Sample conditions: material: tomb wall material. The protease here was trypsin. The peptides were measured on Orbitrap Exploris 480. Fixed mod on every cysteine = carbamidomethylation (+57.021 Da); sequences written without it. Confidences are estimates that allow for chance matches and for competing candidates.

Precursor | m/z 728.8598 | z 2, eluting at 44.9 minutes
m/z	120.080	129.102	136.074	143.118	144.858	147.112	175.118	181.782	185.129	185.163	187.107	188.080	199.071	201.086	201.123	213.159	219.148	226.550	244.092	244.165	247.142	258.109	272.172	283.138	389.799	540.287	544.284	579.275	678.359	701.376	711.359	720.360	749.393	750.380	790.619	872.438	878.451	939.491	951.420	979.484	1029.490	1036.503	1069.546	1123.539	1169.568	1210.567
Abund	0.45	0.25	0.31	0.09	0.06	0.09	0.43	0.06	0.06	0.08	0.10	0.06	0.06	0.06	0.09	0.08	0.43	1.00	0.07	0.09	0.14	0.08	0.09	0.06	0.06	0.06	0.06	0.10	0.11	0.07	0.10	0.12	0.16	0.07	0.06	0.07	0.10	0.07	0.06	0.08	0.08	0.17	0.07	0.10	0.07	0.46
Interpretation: FVSSGTEATMSAIR [very high, 99%]
Modified residues: none
Formula: C61H101N17O22S
Intensity explained: 43%
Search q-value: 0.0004
Observed mass: 1455.705 Da
Peak assignments: 120.080 is F immonium, 175.118 is y1, 185.129 is int(AI), 187.107 is int(VS), 201.086 is int(EA), 219.148 is a2, 247.142 is b2, 579.275 is b6, 678.359 is y6, 749.393 is y7, 979.484 is y9, 1036.503 is y10, 1123.539 is y11, 1210.567 is y12